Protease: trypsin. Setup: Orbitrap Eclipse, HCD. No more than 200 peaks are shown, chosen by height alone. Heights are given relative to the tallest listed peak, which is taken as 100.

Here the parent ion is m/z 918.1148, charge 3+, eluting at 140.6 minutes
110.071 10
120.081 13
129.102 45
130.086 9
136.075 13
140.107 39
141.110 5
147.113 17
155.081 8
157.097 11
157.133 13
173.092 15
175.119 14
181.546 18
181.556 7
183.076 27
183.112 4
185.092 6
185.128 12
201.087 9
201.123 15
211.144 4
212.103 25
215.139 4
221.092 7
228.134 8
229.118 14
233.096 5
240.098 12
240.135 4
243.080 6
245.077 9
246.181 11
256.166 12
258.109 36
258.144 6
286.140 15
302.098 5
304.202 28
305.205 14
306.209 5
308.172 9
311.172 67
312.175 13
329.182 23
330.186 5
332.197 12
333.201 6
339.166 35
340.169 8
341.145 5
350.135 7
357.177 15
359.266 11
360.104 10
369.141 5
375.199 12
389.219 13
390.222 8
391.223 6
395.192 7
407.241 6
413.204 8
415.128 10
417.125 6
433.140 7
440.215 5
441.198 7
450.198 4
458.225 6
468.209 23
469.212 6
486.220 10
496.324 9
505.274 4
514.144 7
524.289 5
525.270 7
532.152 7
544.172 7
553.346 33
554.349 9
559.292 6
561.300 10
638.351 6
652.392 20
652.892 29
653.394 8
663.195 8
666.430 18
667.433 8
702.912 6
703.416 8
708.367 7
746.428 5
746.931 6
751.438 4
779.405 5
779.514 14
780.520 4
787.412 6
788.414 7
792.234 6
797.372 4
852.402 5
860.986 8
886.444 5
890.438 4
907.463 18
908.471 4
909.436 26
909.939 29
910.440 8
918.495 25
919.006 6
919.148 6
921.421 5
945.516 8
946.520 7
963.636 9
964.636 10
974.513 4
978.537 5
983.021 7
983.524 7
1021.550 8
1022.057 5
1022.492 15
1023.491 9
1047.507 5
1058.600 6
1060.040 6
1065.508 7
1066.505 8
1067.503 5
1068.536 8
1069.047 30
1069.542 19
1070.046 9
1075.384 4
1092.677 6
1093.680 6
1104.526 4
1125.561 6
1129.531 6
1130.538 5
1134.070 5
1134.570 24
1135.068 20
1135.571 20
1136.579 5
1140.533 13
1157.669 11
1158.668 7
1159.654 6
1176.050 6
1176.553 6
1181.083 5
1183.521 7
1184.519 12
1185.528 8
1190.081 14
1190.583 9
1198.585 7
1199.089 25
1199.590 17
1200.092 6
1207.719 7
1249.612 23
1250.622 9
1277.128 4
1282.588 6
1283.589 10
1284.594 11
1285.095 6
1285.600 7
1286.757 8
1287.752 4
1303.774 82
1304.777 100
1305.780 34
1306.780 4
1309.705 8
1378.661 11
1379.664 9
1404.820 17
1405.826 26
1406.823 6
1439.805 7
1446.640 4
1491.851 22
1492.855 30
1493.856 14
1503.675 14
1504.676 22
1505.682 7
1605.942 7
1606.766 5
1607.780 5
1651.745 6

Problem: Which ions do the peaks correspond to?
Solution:
* 1304.777 = y11 M+1
* 1303.774 = y11
* 129.102 = y1-H2O
* 258.109 = b3
* 339.166 = b4-H2O
* 1305.780 = y11 M+2
* 553.346 = y5
* 1492.855 = y13 M+1
* 652.892 = y11++ M+1
* 183.076 = b2-H2O
* 1405.826 = y12 M+1
* 468.209 = b5-H2O
* 329.182 = a4
* 1491.851 = y13
* 652.392 = y11++
* 666.430 = y6
* 1404.820 = y12
* 147.113 = y1
* 286.140 = int(GVE)
* 357.177 = b4
* 173.092 = a2
* 779.514 = y7
* 1190.081 = y21-NH3++
* 1493.856 = y13 M+2
* 240.098 = b3-H2O
* 246.181 = y2
* 359.266 = y3
* 486.220 = b5
* 360.104 = int(DED)
* 110.071 = imm. H
* 964.636 = y8 M+1
* 1190.583 = y21-NH3++ M+1
* 201.087 = b2
* 554.349 = y5 M+1
* 308.172 = int(LGH)
* 496.324 = y4
* 130.086 = y1-NH3
* 963.636 = y8
* 703.416 = y12++ M+1
* 1286.757 = y11-NH3
* 228.134 = int(AGV)
* 1068.536 = y19++
* 667.433 = y6 M+1
* 653.394 = y11++ M+2
* 340.169 = b4-H2O M+1
* 1198.585 = y21++
* 433.140 = int(EMGD)
* 525.270 = int(PNEK(prop))
* 746.931 = y13++ M+1
* 1092.677 = y9
* 407.241 = int(GHLV)
* 1125.561 = y20-NH3++
* 702.912 = y12++
* 638.351 = int(PNEK(prop)L)
* 1093.680 = y9 M+1
* 417.125 = int(GDED)
* 469.212 = b5-H2O M+1
* 1060.040 = y19-NH3++
* 1406.823 = y12 M+2
* 458.225 = a5
* 341.145 = int(PNE)
* 330.186 = a4 M+1
* 1134.070 = y20++
* 746.428 = y13++
* 302.098 = int(GDE)
* 751.438 = int(PNEK(prop)LL)
* 780.520 = y7 M+1
* 1287.752 = y11-NH3 M+1
* 1306.780 = y11 M+3

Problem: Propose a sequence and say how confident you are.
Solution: EAGVEMGDEDDLSTPNEK(prop)LLGHLVK (fairly high)

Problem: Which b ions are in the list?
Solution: b2, b3, b4 and b5.

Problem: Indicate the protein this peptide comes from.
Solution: Aspartate--tRNA ligase, cytoplasmic (DARS1, P14868, Homo sapiens), residues 357 to 381.